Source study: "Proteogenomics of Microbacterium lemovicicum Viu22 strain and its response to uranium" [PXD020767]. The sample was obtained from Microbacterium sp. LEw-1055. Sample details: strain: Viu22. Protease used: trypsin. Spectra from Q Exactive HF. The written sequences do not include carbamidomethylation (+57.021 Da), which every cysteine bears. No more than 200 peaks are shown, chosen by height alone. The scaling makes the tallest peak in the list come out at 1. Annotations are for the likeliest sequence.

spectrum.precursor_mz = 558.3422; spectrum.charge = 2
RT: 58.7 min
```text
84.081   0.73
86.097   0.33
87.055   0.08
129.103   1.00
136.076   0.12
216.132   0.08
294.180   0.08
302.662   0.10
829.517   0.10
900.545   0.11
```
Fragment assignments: 84.081: Imm-K-NH3; 86.097: Imm-L/I; 216.132: b2; 829.517: y8; 900.545: y9
Potential peptides:
* KSALAKQVASL 60%
Observed mass: 1114.670 Da